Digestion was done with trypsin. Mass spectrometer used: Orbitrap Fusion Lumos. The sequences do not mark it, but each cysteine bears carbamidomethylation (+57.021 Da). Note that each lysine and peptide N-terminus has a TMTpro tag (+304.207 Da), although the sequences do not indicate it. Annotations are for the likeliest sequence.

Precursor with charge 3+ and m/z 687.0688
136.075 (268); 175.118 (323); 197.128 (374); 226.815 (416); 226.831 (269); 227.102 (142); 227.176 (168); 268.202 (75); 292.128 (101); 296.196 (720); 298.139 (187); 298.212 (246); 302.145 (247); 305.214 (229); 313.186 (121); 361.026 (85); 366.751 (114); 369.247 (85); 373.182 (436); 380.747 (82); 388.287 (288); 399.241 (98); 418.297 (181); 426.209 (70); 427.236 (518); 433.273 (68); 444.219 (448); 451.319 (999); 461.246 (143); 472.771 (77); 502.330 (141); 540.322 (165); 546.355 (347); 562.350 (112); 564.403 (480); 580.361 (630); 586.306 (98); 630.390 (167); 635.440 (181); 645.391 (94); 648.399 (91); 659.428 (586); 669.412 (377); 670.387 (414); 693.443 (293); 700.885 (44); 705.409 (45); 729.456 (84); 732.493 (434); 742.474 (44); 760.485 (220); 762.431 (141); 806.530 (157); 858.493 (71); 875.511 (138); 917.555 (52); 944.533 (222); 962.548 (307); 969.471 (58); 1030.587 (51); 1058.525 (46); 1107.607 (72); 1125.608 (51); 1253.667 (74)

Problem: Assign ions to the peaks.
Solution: 136.075 imm(Y), 305.214 tag ion, 418.297 b1, 451.319 y1, 540.322 y6-H2O++, 546.355 b2, 562.350 y2-H2O, 580.361 y2, 693.443 y3, 700.885 y9++, 732.493 a4, 742.474 b4-H2O, 760.485 b4, 806.530 y4, 858.493 b5-NH3, 875.511 b5, 917.555 y5-NH3, 944.533 b6-H2O, 962.548 b6, 1107.607 b7-H2O, 1125.608 b7, 1253.667 b8

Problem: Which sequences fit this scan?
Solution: LQLTDSYQLLEK
Chance of being right: 99%

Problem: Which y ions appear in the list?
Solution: y1, y2, y3, y4 and y9.

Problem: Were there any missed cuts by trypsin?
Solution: Missed cleavages: none.

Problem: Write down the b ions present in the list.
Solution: b1, b2, b4, b5, b6, b7 and b8.

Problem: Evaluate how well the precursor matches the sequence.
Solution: The computed m/z is 687.0692; the error is therefore -0.6 ppm.